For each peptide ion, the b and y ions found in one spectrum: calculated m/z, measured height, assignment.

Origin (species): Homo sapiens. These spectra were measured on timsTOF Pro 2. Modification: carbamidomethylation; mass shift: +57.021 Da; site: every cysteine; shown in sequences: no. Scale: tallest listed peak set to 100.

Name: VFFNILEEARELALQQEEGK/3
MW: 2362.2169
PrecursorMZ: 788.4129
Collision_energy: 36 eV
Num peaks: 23
247.144 44 b2
394.213 38 b3
462.219 51 y4
508.255 58 b4
590.278 4 y5
621.340 52 b5
674.848 43 b11(2+)
718.337 50 y6
734.424 24 b6
750.886 40 y13(2+)
815.408 38 y14(2+)
831.421 33 y7
871.950 48 y15(2+)
902.458 48 y8
928.492 50 y16(2+)
985.513 59 y17(2+)
992.509 21 b8
1015.542 33 y9
1059.047 100 y18(2+)
1132.582 62 y19(2+)
1144.584 45 y10
1219.647 44 b10
1461.774 19 b12

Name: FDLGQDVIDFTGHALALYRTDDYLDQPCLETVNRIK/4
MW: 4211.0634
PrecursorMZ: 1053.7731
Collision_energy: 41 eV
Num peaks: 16
376.187 90 b3
433.208 67 b4
486.795 52 y8(2+)
530.341 63 y4
561.267 32 b5
676.294 81 b6
679.366 63 y11(2+)
730.457 37 y6
775.362 84 b7
859.500 37 y7
874.954 6 y14(2+)
888.446 40 b8
988.991 100 b18(2+)
1003.473 24 b9
1428.180 55 b25(2+)
1492.209 49 b26(2+)

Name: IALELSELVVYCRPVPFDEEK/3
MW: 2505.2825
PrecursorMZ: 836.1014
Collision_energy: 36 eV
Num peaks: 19
298.213 81 b3
427.255 70 b4
540.339 51 b5
667.293 61 y5
720.335 72 y11(2+)
756.414 91 b7
764.346 29 y6
769.869 32 y12(2+)
869.498 67 b8
875.945 68 y14(2+)
940.467 45 y15(2+)
960.467 100 y8
968.566 47 b9
983.983 79 y16(2+)
1040.525 83 y17(2+)
1067.635 46 b10
1105.046 30 y18(2+)
1161.588 24 y19(2+)
1197.106 31 y20(2+)

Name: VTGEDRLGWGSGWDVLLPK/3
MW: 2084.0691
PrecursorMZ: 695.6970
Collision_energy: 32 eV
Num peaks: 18
201.123 48 b2
244.166 21 y2
357.250 36 y3
536.265 36 b10(2+)
536.295 31 y10(2+)
658.315 29 b6
684.429 28 y6
714.388 47 y13(2+)
771.400 41 b7
864.921 100 b16(2+)
870.508 24 y7
927.530 25 y8
942.984 15 y17(2+)
993.508 28 y18(2+)
1014.500 21 b9
1014.562 34 y9
1071.522 15 b10
1071.583 11 y10

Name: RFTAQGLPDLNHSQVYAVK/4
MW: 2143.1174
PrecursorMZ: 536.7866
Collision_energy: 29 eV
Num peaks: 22
331.174 49 b6(2+)
387.716 11 b7(2+)
405.224 4 b3
466.253 47 y8(2+)
476.262 61 b4
480.282 27 y4
523.275 27 y9(2+)
579.350 32 y5
579.817 35 y10(2+)
604.320 38 b5
637.330 78 y11(2+)
661.342 100 b6
685.857 46 y12(2+)
707.409 30 y6
719.365 23 b13(2+)
742.399 16 y13(2+)
774.426 31 b7
794.441 24 y7
931.500 50 y8
1045.542 47 y9
1158.627 33 y10
1273.654 10 y11

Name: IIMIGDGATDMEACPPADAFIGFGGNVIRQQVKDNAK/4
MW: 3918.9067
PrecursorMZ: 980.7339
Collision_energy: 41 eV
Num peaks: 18
358.216 57 b3
471.300 51 b4
643.348 31 b6
700.370 43 b7
771.407 32 b8
802.442 38 y7
865.968 36 y16(2+)
872.455 56 b9
922.510 100 y17(2+)
987.482 6 b10
996.045 60 y18(2+)
1031.563 90 y19(2+)
1124.595 62 y21(2+)
1173.122 37 y22(2+)
1221.648 42 y23(2+)
1318.602 19 b13
1401.703 35 y26(2+)
1467.224 46 y27(2+)

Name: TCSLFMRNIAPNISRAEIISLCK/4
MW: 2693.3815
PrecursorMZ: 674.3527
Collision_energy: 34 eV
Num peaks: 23
307.143 23 y2
349.118 27 b3
420.228 36 y3
448.710 35 b7(2+)
462.202 21 b4
505.731 32 b8(2+)
507.260 18 y4
588.824 25 y10(2+)
645.366 24 y11(2+)
702.387 32 y12(2+)
733.428 12 y6
750.914 100 y13(2+)
786.432 39 y14(2+)
862.470 24 y7
896.412 23 b7
899.996 15 y16(2+)
933.507 20 y8
1010.455 23 b8
1038.030 9 b18(2+)
1094.572 25 b19(2+)
1123.539 14 b9
1138.088 30 b20(2+)
1194.576 22 b10

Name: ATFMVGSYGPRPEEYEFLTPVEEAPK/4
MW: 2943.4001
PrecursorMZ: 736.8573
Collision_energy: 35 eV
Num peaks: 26
315.203 65 y3
320.160 66 b3
385.208 52 y7(2+)
435.732 56 y8(2+)
444.245 30 y4
451.201 42 b4
550.269 71 b5
573.288 43 y5
584.284 5 b11(2+)
607.291 5 b6
672.356 31 y6
694.323 45 b7
697.332 45 b13(2+)
769.409 100 y7
843.385 41 b15(2+)
857.386 27 b8
870.457 56 y8
907.906 75 b16(2+)
967.481 53 y16(2+)
981.441 34 b17(2+)
983.541 26 y9
1167.562 12 b11
1186.567 30 b21(2+)
1259.652 33 y11
1264.614 9 b12
1313.131 55 y23(2+)

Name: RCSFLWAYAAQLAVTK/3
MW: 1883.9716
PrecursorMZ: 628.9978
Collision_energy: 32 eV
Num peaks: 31
248.160 59 y2
276.123 47 b4(2+)
347.229 54 y3
404.171 17 b3
418.266 53 y4
425.705 14 b6(2+)
461.224 27 b7(2+)
482.777 7 y9(2+)
518.295 23 y10(2+)
531.350 39 y5
542.755 46 b8(2+)
551.240 24 b4
578.274 25 b9(2+)
611.335 25 y11(2+)
613.792 36 b10(2+)
659.409 31 y6
664.324 100 b5
730.446 78 y7
734.364 12 b12(2+)
769.882 24 b13(2+)
801.483 48 y8
850.403 33 b6
921.440 66 b7
964.546 26 y9
1035.583 6 y10
1084.503 26 b8
1155.540 23 b9
1221.663 32 y11
1226.578 15 b10
1354.636 27 b11
1467.720 21 b12

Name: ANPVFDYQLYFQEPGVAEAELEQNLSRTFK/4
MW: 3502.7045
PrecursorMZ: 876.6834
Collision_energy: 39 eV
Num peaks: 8
751.446 63 y6
807.367 53 b7
867.955 75 y15(2+)
935.426 66 b8
944.992 56 y17(2+)
1009.513 100 y18(2+)
1211.573 40 b10
1564.797 60 y13

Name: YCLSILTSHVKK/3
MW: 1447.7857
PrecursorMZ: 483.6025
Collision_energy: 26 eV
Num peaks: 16
256.171 86 y4(2+)
324.101 73 b2
350.211 54 y6(2+)
406.753 60 y7(2+)
437.185 37 b3
463.295 68 y8(2+)
506.811 73 y9(2+)
524.217 66 b4
563.353 100 y10(2+)
587.800 51 b10(2+)
598.367 39 y5
643.368 89 y11(2+)
699.415 58 y6
812.499 82 y7
925.583 63 y8
1012.615 56 y9

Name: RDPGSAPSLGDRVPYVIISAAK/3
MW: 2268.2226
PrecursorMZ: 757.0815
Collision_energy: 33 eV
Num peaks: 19
272.135 58 b2
289.187 69 y3
376.219 63 y4
489.303 58 y5
584.279 67 b6
605.302 28 b12(2+)
608.874 97 y11(2+)
654.836 51 b13(2+)
784.894 49 b15(2+)
834.429 49 b16(2+)
890.971 68 b17(2+)
947.513 69 b18(2+)
961.572 40 y9
999.555 92 y20(2+)
1026.547 100 b20(2+)
1053.496 17 b11
1057.068 51 y21(2+)
1060.640 22 y10
1062.066 37 b21(2+)

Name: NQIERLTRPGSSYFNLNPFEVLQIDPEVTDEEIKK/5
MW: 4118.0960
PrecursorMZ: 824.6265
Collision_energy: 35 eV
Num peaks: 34
431.729 38 y7(2+)
481.264 30 y8(2+)
506.288 33 b8(2+)
517.334 39 y4
594.311 46 y10(2+)
626.841 28 b11(2+)
646.377 23 y5
651.825 32 y11(2+)
670.357 33 b12(2+)
708.367 48 y12(2+)
751.889 49 b13(2+)
761.404 30 y6
772.396 52 y13(2+)
825.423 53 b14(2+)
828.938 43 y14(2+)
862.452 34 y7
878.472 58 y15(2+)
882.445 72 b15(2+)
938.987 49 b16(2+)
942.994 34 y16(2+)
961.520 26 y8
996.008 100 b17(2+)
1016.528 24 y17(2+)
1044.535 19 b18(2+)
1065.054 64 y18(2+)
1090.563 13 y9
1122.076 27 y19(2+)
1178.618 18 y20(2+)
1182.590 20 b20(2+)
1187.615 26 y10
1232.124 36 b21(2+)
1288.666 13 b22(2+)
1302.642 19 y11
1415.726 26 y12

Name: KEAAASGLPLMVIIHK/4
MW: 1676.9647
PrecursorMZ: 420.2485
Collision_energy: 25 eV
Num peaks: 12
284.172 71 y2
397.256 90 y3
471.256 69 b5
475.796 69 y8(2+)
510.340 67 y4
609.408 42 y5
615.310 65 b7
728.394 56 b8
740.449 100 y6
853.533 56 y7
938.531 45 b10
950.586 89 y8